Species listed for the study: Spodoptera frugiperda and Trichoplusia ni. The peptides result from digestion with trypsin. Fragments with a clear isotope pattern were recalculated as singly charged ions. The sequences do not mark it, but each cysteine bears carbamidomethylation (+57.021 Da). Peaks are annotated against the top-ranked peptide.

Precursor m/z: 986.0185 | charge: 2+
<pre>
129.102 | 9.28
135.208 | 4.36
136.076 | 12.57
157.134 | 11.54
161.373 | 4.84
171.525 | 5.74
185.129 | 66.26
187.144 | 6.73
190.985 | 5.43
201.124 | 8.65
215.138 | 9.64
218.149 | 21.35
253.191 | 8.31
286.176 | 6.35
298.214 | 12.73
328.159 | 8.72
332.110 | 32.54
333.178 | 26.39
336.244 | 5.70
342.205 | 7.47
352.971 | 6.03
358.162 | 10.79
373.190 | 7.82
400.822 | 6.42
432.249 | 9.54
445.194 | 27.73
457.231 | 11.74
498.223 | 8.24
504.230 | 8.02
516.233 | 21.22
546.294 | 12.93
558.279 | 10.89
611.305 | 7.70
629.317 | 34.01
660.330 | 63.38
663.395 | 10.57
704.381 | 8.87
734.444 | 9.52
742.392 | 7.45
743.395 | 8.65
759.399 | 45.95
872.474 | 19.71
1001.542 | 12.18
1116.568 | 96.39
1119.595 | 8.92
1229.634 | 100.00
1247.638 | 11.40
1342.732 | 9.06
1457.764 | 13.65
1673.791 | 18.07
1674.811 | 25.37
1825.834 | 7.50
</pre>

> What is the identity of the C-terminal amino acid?
K, that is, lysine.

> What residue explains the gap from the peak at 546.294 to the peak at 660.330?
Subtraction gives 114.036, which matches the residue mass of asparagine (N) (114.043).

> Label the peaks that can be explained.
ion	m/z
y2	218.15
y3	333.18
y4	432.25
y5	546.29
y6	660.33
y7	759.40
y8	872.47
y9	1001.54
y10	1116.57
y11	1229.63
y12	1342.73
y13	1457.76
y15	1673.79
b2	185.13
b3	298.21
b6	629.32
b7	742.39
y1-H2O	129.10
y2-NH3	201.12
b6-H2O	611.31
a2	157.13
internal-IT-CO	187.14
internal-IT	215.14
internal-AIT	286.18
internal-TDD	332.11
internal-DIL	342.21
internal-LDE	358.16
internal-ITDD	445.19
internal-DDIL	457.23

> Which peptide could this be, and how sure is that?
IAITDDILDELVNNVDAK [99%]